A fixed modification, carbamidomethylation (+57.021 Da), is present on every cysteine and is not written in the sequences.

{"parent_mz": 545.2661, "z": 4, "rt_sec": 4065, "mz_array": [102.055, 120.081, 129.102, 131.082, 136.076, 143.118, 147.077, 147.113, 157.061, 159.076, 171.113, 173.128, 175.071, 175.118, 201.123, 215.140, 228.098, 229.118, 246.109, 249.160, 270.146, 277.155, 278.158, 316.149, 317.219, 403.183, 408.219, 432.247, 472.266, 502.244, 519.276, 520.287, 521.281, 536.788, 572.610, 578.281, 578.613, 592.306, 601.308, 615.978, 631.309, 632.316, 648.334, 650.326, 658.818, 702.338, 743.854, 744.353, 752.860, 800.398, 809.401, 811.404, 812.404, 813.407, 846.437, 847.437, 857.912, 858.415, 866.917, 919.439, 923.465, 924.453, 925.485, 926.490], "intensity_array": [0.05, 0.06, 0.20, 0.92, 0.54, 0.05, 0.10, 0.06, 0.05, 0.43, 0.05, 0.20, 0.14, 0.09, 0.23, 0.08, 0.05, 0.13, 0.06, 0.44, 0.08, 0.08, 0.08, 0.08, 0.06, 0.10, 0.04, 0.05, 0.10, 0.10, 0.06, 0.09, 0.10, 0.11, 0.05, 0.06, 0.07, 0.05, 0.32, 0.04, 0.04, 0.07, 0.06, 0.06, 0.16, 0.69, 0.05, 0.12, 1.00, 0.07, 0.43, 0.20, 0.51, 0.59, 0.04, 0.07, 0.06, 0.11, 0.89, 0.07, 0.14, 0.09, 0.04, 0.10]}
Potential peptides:
- SASSLDLTSDEEKHREFAR (secure, 99%)
Modified residues: none | Chemical formula: C90H144N28O35 | Bonds covered: 13 of 18 | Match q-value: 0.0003 | Source protein: Phosphatidylserine decarboxylase proenzyme 1, mitochondrial (PSD1, P39006) | Protein's organism: Saccharomyces cerevisiae | Observed mass: 2177.035 Da | Order taken from the database: S1-A2, H14-A18
Ions assigned: y12++ 752.860 | a2+ 131.082 | y14++ 866.917 | y11++ 702.338 | b2+ 159.076 | y13++ 809.401 | y9++ 601.308 | internal-SL 201.123 | internal-SL-CO 173.128 | y10++ 658.818 | y15++ 923.465 | internal-SS 175.071 | internal-LD 229.118 | y12-NH3++ 744.353 | y14-NH3++ 858.415 | y8++ 536.788 | internal-SSLD 403.183 | y7-NH3+ 926.490 | internal-SS-CO 147.077 | y7++ 472.266 | y12+++ 502.244 | y1+ 175.118 | internal-SLD 316.149 | internal-LT 215.140 | y14+++ isotope 578.613 | y13-H2O++ 800.398 | immonium F 120.081 | y14-H2O++ 857.912 | y14+++ 578.281 | b3+ 246.109 | y12-H2O++ 743.854 | immonium E 102.055 | internal-SS-H2O 157.061 | b3-H2O+ 228.098 | y9-H2O++ 592.306 | y15+++ 615.978 | y6++ 408.219

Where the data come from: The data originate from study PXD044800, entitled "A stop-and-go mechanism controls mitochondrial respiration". Source species: Saccharomyces cerevisiae. Peptides were produced with trypsin as the protease. MS instrument: Orbitrap Exploris 480.